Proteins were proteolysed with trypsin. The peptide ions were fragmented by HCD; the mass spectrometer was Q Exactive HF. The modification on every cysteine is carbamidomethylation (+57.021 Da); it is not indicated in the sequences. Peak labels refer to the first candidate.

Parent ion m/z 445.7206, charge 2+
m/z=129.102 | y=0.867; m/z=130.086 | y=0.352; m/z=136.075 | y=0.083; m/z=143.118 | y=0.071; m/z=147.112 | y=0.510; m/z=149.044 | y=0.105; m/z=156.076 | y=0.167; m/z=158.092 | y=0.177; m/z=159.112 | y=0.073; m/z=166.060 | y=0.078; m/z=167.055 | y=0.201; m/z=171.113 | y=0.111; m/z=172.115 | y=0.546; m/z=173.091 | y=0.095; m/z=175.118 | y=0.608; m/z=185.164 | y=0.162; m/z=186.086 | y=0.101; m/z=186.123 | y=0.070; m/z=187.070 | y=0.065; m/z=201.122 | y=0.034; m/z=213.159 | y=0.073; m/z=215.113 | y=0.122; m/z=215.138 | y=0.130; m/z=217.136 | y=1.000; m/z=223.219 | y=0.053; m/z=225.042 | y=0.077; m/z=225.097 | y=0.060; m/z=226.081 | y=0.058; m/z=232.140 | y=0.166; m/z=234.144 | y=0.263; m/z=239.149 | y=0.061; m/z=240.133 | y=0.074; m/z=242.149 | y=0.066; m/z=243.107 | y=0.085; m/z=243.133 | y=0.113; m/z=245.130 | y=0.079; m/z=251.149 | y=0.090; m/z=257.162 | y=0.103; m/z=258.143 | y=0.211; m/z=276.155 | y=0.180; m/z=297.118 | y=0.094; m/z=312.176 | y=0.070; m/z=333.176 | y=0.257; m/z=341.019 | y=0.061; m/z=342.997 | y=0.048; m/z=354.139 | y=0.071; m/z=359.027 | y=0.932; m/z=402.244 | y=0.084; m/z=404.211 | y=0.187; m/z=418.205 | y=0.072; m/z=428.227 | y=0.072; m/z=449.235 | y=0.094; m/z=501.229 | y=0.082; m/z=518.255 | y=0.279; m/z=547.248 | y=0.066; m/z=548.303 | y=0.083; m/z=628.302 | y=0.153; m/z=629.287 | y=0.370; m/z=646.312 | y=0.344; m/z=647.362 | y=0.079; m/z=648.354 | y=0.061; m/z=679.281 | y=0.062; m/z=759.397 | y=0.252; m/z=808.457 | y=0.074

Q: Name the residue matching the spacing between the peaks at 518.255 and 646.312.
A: Peak-to-peak difference 128.057; matches glutamine (Q), residue mass 128.059.

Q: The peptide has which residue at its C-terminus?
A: K (lysine).

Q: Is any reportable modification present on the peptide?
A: No.

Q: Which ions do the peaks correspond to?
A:
m/z 129.102: y1-H2O+
m/z 130.086: y1-NH3+
m/z 147.112: y1+
m/z 217.136: a2+
m/z 243.107: int NAG
m/z 245.130: b2+
m/z 258.143: y2-H2O+
m/z 276.155: y2+
m/z 333.176: y3+
m/z 404.211: y4+
m/z 501.229: y5-NH3+
m/z 518.255: y5+
m/z 628.302: y6-H2O+
m/z 629.287: y6-NH3+
m/z 646.312: y6+
m/z 759.397: y7+

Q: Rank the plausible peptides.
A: MLQNAGEK
Confidence: 0.99

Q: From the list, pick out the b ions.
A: b2.

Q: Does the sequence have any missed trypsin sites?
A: Zero.